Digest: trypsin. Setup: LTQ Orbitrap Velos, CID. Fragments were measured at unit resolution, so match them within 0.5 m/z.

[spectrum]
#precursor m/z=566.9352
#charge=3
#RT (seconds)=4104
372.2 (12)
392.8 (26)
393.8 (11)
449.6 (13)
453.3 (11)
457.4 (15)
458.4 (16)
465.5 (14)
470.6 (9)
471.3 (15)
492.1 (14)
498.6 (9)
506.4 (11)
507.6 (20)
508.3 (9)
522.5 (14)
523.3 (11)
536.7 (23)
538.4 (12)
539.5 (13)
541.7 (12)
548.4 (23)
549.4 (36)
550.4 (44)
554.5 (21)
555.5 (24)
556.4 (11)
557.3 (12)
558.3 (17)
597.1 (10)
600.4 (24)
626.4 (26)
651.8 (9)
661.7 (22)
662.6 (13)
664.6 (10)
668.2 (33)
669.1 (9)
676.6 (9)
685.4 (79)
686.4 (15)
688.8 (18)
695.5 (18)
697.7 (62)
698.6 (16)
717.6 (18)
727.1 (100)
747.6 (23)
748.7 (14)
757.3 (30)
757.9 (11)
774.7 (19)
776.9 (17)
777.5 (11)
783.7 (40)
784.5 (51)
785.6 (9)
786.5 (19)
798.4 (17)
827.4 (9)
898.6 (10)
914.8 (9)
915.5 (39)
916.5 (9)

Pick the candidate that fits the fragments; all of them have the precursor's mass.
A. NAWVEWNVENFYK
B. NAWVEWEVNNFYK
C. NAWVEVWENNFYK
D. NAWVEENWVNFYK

B. The matched b and y ions number 8 for A, 12 for B, 8 for C and 7 for D.

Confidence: near certain
Peak identities:
372.2  b3
392.8  y6²⁺
453.3  b4-H2O
457.4  y3
458.4  b7²⁺
471.3  b4
550.4  y8²⁺
600.4  b5
664.6  y10²⁺
685.4  y5
686.4  y5 13C
695.5  b11²⁺
784.5  y6
785.6  y6 13C
786.5  b6
915.5  b7
916.5  b7 13C